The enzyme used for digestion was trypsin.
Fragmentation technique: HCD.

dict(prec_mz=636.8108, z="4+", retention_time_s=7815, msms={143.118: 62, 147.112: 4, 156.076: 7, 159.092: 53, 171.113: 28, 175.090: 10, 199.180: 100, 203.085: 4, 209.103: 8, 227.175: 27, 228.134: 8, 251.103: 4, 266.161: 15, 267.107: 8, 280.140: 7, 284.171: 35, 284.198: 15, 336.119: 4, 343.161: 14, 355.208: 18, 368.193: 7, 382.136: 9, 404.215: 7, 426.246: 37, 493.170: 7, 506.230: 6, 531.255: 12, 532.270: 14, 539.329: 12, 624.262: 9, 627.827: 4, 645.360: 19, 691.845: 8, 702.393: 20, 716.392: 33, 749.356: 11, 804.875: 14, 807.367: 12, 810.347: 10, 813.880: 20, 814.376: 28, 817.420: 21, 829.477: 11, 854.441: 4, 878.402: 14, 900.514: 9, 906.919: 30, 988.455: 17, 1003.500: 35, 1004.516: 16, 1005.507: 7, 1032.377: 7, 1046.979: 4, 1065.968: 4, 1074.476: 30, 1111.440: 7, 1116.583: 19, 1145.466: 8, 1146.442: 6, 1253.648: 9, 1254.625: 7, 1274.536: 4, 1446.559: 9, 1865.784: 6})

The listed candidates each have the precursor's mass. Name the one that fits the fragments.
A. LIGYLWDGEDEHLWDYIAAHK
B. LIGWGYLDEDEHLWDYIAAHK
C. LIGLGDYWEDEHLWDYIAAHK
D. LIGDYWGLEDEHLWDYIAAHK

C. Totals of matched b and y ions: 15 for A, 15 for B, 18 for C and 15 for D.

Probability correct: 99%
Peak annotations: {"a2": 199.180, "internal-IG-CO": 143.118, "immonium W": 159.092, "y4": 426.246, "y2": 284.171, "y8": 1003.500, "y17(2+)": 1074.476, "y14(2+)": 906.919, "y13(2+) iso1": 814.376, "internal-IG": 171.113, "b2": 227.175, "y7": 817.420, "y13(2+)": 813.880, "y6": 702.393, "y9": 1116.583, "y3": 355.208, "y15(2+)": 988.455, "b3": 284.198, "y2-H2O": 266.161, "y13-H2O(2+)": 804.875, "internal-GLGD": 343.161, "y5": 539.329, "y12(2+)": 749.356, "y10": 1253.648, "internal-DEH": 382.136, "internal-EH": 267.107, "y11(2+)": 691.845, "internal-AH": 209.103, "internal-GLG": 228.134, "internal-AAH": 280.140, "internal-GDY": 336.119, "y17-NH3(2+)": 1065.968, "y1": 147.112}